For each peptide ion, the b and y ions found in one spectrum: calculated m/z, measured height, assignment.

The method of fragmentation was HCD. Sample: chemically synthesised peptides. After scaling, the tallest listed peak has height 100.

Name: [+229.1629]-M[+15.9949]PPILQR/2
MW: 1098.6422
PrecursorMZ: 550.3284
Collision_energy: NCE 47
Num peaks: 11
175.119 100 y1
303.178 11 y2
313.703 3 y5++
362.229 4 y6++
377.206 33 b1
416.262 12 y3
474.258 3 b2
529.346 5 y4
626.398 17 y5
684.395 3 b4
723.451 49 y6

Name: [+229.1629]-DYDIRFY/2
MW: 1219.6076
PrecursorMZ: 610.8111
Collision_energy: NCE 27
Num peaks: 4
446.740 11 b5++
598.335 84 y4
623.287 100 b3
876.425 5 y6

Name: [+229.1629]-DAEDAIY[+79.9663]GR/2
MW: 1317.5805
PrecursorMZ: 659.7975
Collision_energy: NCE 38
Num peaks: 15
175.119 10 y1
232.140 4 y2
345.197 13 b1
416.234 3 b2
475.170 3 y3
545.277 5 b3
588.254 1 y4
659.291 27 y5
660.304 100 b4
731.341 14 b5
774.318 3 y6
844.425 6 b6
974.398 7 y8
1087.455 1 b7
1144.476 2 b8

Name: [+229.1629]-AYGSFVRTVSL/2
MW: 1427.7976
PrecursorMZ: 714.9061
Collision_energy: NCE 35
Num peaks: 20
132.102 7 y1
219.134 35 y2
301.207 100 b1
464.271 34 b2
505.785 66 b7++
521.292 12 b3
556.309 28 b8++
575.351 9 y5
605.843 29 b9++
608.324 36 b4
649.359 43 b10++
674.420 7 y6
755.393 87 b5
821.488 7 y7
854.461 36 b6
908.520 9 y8
965.541 38 y9
1010.562 2 b7
1128.605 57 y10
1210.678 2 b9

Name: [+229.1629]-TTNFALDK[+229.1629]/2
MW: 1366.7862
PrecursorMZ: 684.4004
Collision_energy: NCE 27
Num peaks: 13
331.218 24 b1
376.276 100 y1
432.266 13 b2
491.303 16 y2
546.308 15 b3
604.387 15 y3
693.377 19 b4
764.414 17 b5
822.492 10 y5
877.498 10 b6
936.535 8 y6
992.525 47 b7
1037.583 12 y7

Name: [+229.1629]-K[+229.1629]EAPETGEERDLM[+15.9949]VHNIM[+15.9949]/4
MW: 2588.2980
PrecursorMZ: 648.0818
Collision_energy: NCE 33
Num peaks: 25
166.053 84 y1
279.137 52 y2
294.218 10 b1++
358.739 39 b2++
393.180 19 y3
394.258 48 b3++
442.784 3 b4++
507.305 32 b5++
529.291 10 b10+++
530.239 16 y4
557.829 13 b6++
567.633 32 b11+++
586.340 19 b7++
605.328 32 b12+++
645.302 10 y10++
650.861 77 b8++
654.340 100 b13+++
687.363 90 b14+++
715.382 13 b9++
733.049 39 b15+++
771.063 42 b16+++
850.946 6 b11++
907.488 3 b12++
981.006 13 b13++
1030.540 6 b14++

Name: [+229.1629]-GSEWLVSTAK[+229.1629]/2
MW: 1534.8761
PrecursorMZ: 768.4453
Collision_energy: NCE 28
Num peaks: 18
287.192 11 b1
374.224 15 b2
376.276 53 y1
447.313 32 y2
503.266 69 b3
548.361 26 y3
635.393 100 y4
689.346 47 b4
734.461 70 y5
802.430 77 b5
847.545 38 y6
901.498 64 b6
988.530 15 b7
1033.624 34 y7
1089.578 10 b8
1160.615 13 b9
1162.667 9 y8
1249.699 5 y9